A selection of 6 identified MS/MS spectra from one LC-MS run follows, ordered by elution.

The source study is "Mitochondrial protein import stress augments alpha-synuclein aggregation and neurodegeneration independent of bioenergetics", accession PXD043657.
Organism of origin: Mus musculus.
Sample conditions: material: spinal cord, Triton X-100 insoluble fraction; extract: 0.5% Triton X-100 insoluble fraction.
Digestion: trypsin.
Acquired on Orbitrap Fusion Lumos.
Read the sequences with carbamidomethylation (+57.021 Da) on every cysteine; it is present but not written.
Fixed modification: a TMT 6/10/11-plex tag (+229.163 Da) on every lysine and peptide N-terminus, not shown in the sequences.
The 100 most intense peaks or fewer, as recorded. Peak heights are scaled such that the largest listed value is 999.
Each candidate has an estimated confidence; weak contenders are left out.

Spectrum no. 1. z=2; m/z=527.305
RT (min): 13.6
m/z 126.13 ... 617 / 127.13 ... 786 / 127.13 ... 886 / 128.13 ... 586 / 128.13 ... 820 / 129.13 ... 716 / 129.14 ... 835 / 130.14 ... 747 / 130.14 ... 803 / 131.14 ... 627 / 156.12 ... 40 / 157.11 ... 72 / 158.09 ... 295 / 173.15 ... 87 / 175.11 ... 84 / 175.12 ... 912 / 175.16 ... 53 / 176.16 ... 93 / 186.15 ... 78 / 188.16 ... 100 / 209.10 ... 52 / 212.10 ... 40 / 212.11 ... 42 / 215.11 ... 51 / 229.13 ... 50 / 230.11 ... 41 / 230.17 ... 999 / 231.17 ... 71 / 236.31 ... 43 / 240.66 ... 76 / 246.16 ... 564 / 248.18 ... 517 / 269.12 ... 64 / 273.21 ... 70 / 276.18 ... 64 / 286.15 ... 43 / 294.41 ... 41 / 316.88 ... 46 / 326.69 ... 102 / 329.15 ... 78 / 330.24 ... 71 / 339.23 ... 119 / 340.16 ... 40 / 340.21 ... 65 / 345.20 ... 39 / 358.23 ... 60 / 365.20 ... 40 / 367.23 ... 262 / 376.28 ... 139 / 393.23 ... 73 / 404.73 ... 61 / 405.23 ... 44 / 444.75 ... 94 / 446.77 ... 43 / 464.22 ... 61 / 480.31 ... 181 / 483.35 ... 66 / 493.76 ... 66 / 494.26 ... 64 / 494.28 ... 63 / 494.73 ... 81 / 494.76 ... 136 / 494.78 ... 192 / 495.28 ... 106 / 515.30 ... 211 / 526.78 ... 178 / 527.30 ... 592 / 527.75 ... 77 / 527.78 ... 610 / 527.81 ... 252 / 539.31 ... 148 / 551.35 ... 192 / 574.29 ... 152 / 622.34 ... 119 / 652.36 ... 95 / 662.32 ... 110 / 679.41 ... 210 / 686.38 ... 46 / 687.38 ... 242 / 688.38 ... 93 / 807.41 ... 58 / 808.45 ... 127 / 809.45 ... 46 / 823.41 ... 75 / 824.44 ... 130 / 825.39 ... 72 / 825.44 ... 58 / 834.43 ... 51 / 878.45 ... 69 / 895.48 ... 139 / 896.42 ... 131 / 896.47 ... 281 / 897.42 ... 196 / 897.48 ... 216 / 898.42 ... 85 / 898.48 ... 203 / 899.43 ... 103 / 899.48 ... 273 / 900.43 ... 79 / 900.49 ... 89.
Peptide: HLAQEAR
Assignment confidence: 0.99
From protein: Inositol 1,4,5-trisphosphate-gated calcium channel ITPR2 (Itpr2, Q9Z329)
Identified fragments: 126.13 reporter ion, 127.13 reporter ion, 127.13 reporter ion, 128.13 reporter ion, 128.13 reporter ion, 129.13 reporter ion, 129.14 reporter ion, 130.14 reporter ion, 130.14 reporter ion, 131.14 reporter ion, 157.11 y1-H2O, 158.09 y1-NH3, 175.12 y1, 229.13 y2-NH3, 230.17 tag ion, 231.17 tag ion M+1, 246.16 y2, 329.15 internal AQE, 339.23 a1, 340.21 b4^2+, 367.23 b1, 404.73 b5^2+, 405.23 b5^2+ M+1, 480.31 b2, 527.30 parent^2+, 527.81 parent^2+ M+1, 551.35 b3, 574.29 y5, 679.41 b4, 687.38 y6, 688.38 y6 M+1, 808.45 b5, 809.45 b5 M+1

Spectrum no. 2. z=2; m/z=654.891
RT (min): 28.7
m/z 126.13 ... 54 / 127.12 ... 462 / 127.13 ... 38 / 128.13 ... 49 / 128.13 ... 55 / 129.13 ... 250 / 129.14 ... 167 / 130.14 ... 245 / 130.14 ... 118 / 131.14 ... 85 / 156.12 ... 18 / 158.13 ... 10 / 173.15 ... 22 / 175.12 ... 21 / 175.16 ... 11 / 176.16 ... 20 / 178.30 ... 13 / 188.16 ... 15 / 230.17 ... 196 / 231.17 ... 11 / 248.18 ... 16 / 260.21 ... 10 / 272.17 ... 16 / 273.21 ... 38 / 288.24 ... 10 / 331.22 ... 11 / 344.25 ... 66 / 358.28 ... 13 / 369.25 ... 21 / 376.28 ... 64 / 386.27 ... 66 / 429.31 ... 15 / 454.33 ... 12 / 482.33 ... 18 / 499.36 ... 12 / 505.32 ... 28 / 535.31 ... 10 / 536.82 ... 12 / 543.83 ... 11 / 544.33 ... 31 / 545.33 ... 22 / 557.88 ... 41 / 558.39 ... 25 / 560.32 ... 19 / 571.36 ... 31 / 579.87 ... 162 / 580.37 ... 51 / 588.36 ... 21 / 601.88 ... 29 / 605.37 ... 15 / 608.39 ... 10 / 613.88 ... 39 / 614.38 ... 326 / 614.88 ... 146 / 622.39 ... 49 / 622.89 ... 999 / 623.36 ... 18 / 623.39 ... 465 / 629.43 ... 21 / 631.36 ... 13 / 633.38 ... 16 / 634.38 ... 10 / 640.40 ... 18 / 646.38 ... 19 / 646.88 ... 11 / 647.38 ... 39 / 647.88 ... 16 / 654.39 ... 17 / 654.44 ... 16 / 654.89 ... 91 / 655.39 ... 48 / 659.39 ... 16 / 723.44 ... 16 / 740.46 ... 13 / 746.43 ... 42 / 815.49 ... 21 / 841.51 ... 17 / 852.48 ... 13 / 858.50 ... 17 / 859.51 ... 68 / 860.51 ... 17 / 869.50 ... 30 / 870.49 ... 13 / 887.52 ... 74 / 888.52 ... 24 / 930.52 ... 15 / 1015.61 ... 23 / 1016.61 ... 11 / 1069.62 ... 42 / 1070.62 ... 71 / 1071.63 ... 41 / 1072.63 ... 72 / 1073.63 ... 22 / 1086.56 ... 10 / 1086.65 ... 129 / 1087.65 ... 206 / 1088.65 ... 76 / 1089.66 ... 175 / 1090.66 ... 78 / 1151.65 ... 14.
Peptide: RLSAM(ox)EK
Assignment confidence: 0.90
From protein: Myelin protein P0 (Mpz, P27573)
Identified fragments: 126.13 reporter ion, 127.12 reporter ion, 127.13 reporter ion, 128.13 reporter ion, 128.13 reporter ion, 129.13 reporter ion, 129.14 reporter ion, 130.14 reporter ion, 130.14 reporter ion, 131.14 reporter ion, 230.17 tag ion, 231.17 tag ion M+1, 358.28 a1, 376.28 y1, 386.27 b1, 482.33 b2-NH3, 499.36 b2, 505.32 y2, 558.39 a3, 588.36 y3-CH4SO, 622.89 parent-CH4SO^2+, 623.39 parent-CH4SO^2+ M+1, 640.40 b4-NH3, 646.38 parent-NH3^2+, 646.88 parent-NH3^2+ M+1, 654.89 parent^2+, 655.39 parent^2+ M+1, 659.39 y4-CH4SO, 740.46 b5-CH4SO, 746.43 y5-CH4SO, 859.51 y6-CH4SO, 860.51 y6-CH4SO M+1, 869.50 b6-CH4SO

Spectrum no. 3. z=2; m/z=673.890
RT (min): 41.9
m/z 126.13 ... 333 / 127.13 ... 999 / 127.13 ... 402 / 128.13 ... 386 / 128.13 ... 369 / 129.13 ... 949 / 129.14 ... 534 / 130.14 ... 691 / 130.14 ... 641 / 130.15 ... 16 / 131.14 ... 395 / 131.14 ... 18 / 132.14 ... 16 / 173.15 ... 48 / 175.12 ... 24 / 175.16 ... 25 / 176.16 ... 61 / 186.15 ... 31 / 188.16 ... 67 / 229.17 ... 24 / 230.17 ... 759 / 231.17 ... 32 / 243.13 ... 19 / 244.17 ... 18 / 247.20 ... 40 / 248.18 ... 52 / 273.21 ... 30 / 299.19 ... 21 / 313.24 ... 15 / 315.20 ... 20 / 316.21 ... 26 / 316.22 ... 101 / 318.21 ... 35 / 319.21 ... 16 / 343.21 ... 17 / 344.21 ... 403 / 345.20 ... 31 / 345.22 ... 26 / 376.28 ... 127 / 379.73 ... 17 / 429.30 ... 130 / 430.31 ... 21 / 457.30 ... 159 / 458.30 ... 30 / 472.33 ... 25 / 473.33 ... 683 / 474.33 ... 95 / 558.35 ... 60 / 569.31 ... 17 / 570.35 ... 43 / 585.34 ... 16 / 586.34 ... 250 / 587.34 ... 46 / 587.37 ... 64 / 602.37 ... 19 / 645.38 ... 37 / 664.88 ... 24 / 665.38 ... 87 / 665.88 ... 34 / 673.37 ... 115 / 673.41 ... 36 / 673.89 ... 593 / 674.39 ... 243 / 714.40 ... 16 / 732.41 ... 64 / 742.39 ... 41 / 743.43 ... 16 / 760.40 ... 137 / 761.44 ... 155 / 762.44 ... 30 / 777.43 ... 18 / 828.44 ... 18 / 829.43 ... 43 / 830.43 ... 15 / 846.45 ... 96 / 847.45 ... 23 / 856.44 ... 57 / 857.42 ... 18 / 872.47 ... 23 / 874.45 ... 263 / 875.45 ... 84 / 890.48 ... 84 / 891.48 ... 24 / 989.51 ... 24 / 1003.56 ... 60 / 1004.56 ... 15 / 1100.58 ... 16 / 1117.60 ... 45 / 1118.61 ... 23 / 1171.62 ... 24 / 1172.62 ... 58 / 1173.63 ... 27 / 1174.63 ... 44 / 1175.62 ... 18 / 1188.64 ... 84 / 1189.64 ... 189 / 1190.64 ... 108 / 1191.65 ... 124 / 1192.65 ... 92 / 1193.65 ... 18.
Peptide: NLSSENPK
Assignment confidence: 0.95
From protein: GTPase, IMAP family member 1 (Gimap1, D3YX11)
Identified fragments: 126.13 reporter ion, 127.13 reporter ion, 127.13 reporter ion, 128.13 reporter ion, 128.13 reporter ion, 129.13 reporter ion, 129.14 reporter ion, 130.14 reporter ion, 130.14 reporter ion, 130.15 reporter ion, 131.14 reporter ion, 131.14 reporter ion, 132.14 reporter ion M+1, 230.17 tag ion, 231.17 tag ion M+1, 316.22 a1, 344.21 b1, 345.22 b1 M+1, 376.28 y1, 429.30 a2, 430.31 a2 M+1, 457.30 b2, 458.30 b2 M+1, 473.33 y2, 474.33 y2 M+1, 570.35 y3-NH3, 587.37 y3, 664.88 parent-H2O^2+, 665.38 parent-NH3^2+, 665.88 parent-NH3^2+ M+1, 673.89 parent^2+, 674.39 parent^2+ M+1, 732.41 a5, 742.39 b5-H2O, 760.40 b5, 846.45 a6, 847.45 a6 M+1, 856.44 b6-H2O, 857.42 b6-NH3, 872.47 y6-H2O, 874.45 b6, 875.45 b6 M+1, 890.48 y6, 891.48 y6 M+1, 1003.56 y7, 1004.56 y7 M+1

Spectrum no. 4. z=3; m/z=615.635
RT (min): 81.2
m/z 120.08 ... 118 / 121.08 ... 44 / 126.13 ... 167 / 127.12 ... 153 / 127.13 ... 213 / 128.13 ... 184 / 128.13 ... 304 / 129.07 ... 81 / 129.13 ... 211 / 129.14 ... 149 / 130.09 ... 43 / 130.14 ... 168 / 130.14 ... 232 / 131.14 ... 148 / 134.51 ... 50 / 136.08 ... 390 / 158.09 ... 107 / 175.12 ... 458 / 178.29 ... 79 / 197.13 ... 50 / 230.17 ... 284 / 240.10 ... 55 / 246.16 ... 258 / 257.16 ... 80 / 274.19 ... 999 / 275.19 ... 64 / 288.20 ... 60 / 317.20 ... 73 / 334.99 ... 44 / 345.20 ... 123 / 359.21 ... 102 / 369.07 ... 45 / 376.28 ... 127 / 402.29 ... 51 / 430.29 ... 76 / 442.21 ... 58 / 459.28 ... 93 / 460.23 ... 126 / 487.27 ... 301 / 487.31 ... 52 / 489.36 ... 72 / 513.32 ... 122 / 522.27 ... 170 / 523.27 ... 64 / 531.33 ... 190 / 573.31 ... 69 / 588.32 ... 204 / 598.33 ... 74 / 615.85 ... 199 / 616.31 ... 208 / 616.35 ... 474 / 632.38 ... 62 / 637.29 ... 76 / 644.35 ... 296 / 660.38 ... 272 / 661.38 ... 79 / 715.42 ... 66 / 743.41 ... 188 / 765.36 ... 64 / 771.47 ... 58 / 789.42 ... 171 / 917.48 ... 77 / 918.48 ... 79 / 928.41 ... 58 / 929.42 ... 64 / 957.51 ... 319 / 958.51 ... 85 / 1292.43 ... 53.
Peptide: SLTEEQYQDFEAR
Assignment confidence: 0.99
From protein: Probable phospholipid-transporting ATPase IIA (Atp9a, O70228)
Identified fragments: 120.08 Imm-F, 126.13 reporter ion, 127.12 reporter ion, 127.13 reporter ion, 128.13 reporter ion, 128.13 reporter ion, 129.13 reporter ion, 129.14 reporter ion, 130.14 reporter ion, 130.14 reporter ion, 131.14 reporter ion, 136.08 Imm-Y, 158.09 y1-NH3, 175.12 y1, 230.17 tag ion, 246.16 y2, 317.20 b1, 402.29 a2, 430.29 b2, 513.32 b3-H2O, 522.27 y4, 523.27 y4 M+1, 531.33 b3, 632.38 a4, 637.29 y5, 660.38 b4, 661.38 b4 M+1, 765.36 y6, 789.42 b5, 917.48 b6, 918.48 b6 M+1, 928.41 y7, 929.42 y7 M+1

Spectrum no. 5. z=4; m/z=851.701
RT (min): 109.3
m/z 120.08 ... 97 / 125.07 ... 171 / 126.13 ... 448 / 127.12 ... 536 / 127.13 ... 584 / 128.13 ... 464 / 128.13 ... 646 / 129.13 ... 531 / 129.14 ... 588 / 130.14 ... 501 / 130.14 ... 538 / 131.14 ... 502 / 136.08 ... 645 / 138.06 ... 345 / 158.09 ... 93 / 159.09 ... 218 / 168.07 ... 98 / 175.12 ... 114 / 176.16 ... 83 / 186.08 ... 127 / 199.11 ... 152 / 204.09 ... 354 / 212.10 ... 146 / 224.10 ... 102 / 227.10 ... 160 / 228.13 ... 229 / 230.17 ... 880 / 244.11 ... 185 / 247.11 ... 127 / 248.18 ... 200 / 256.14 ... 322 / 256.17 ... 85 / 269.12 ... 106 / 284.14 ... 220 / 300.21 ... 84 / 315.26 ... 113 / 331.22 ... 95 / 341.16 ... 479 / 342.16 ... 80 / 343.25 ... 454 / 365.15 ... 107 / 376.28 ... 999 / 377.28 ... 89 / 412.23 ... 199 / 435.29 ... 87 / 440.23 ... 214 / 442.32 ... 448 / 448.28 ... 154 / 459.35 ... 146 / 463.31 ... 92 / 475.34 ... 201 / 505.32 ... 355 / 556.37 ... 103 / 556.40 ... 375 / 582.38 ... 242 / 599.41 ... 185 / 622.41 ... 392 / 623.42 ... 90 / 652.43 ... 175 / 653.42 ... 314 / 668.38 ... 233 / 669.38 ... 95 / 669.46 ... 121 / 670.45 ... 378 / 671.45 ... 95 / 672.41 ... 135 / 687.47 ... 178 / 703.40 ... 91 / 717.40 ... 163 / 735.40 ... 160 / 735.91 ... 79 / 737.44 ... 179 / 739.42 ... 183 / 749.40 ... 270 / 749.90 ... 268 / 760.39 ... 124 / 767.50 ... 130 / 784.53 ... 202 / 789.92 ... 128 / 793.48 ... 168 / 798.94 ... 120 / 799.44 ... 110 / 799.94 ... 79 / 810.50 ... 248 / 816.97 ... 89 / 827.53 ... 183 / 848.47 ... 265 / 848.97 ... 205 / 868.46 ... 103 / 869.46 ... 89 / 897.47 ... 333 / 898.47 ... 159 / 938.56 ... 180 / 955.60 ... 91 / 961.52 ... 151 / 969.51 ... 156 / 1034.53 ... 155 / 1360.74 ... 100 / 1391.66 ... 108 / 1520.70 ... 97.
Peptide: AALAGGTTM(ox)IIDHVVPEPESSLTEAYEK
Assignment confidence: 0.90
From protein: Dihydropyrimidinase-related protein 3 (Dpysl3, Q62188)
Identified fragments: 126.13 reporter ion, 127.12 reporter ion, 127.13 reporter ion, 128.13 reporter ion, 128.13 reporter ion, 129.13 reporter ion, 129.14 reporter ion, 130.14 reporter ion, 130.14 reporter ion, 131.14 reporter ion, 136.08 Imm-Y, 230.17 tag ion, 256.17 internal ALA, 376.28 y1, 377.28 y1 M+1, 505.32 y2, 556.37 b4, 668.38 y3, 669.38 y3 M+1, 739.42 y4, 749.40 b13^2+, 749.90 b13^2+ M+1, 789.92 b14-H2O^2+, 798.94 b14^2+, 799.44 b14^2+ M+1, 799.94 b14^2+ M+2, 848.47 b15^2+, 848.97 b15^2+ M+1, 868.46 y5, 869.46 y5 M+1, 961.52 b17^2+, 969.51 y6, 1360.74 b12

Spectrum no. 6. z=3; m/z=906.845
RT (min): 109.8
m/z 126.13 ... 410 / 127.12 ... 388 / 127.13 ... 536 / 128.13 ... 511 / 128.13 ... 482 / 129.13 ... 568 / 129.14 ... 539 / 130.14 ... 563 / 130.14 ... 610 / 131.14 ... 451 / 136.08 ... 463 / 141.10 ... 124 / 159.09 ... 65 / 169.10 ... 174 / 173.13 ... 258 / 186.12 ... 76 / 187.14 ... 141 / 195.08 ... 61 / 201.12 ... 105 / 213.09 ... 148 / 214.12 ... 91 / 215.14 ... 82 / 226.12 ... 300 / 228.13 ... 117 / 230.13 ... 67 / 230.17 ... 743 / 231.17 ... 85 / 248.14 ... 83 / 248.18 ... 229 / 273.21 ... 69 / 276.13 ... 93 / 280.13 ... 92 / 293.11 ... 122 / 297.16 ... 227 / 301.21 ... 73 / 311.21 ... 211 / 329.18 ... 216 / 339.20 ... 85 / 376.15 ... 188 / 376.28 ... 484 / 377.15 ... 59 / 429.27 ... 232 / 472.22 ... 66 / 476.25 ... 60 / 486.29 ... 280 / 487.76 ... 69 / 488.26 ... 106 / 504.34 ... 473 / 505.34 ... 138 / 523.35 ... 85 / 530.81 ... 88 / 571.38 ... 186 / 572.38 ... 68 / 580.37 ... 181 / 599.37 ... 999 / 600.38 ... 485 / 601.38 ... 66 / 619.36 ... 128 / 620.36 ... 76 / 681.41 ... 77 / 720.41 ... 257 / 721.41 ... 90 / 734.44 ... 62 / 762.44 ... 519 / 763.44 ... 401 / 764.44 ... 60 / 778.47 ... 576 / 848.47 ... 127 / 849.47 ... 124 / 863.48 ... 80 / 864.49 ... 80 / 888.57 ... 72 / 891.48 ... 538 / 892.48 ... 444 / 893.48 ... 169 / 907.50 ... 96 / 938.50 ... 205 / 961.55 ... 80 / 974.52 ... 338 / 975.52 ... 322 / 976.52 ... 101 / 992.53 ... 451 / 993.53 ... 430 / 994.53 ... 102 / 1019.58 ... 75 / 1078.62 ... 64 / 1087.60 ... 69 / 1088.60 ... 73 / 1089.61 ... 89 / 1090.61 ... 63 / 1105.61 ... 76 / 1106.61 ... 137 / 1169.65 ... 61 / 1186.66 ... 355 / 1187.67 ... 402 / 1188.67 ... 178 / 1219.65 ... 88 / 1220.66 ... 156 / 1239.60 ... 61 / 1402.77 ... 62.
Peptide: AQGLYETINVTIPAGIQTDQK
Assignment confidence: 0.99
From protein: DnaJ homolog subfamily A member 3, mitochondrial (Dnaja3, Q99M87)
Identified fragments: 126.13 reporter ion, 127.12 reporter ion, 127.13 reporter ion, 128.13 reporter ion, 128.13 reporter ion, 129.13 reporter ion, 129.14 reporter ion, 130.14 reporter ion, 130.14 reporter ion, 131.14 reporter ion, 136.08 Imm-Y, 141.10 internal PA-CO, 169.10 internal PA, 173.13 internal VT-CO, 186.12 internal NV-CO, 187.14 internal TI-CO, 201.12 internal VT, 214.12 internal NV, 215.14 internal TI, 226.12 internal PAG, 228.13 internal IN, 230.17 tag ion, 231.17 tag ion M+1, 273.21 a1, 293.11 internal YE, 301.21 b1, 329.18 internal TIN, 339.20 internal IPAG, 376.28 y1, 429.27 b2, 486.29 b3, 504.34 y2, 505.34 y2 M+1, 571.38 a4, 572.38 a4 M+1, 599.37 b4, 600.38 b4 M+1, 601.38 b4 M+2, 619.36 y3, 620.36 y3 M+1, 720.41 y4, 721.41 y4 M+1, 734.44 a5, 762.44 b5, 763.44 b5 M+1, 764.44 b5 M+2, 848.47 y5, 849.47 y5 M+1, 863.48 a6, 864.49 a6 M+1, 891.48 b6, 892.48 b6 M+1, 893.48 b6 M+2, 961.55 y6, 974.52 b7-H2O, 975.52 b7-H2O M+1, 976.52 b7-H2O M+2, 992.53 b7, 993.53 b7 M+1, 994.53 b7 M+2, 1087.60 b8-H2O, 1088.60 b8-H2O M+1, 1089.61 y8, 1090.61 y8 M+1, 1105.61 b8, 1169.65 y9-NH3, 1186.66 y9, 1187.67 y9 M+1, 1188.67 y9 M+2, 1219.65 b9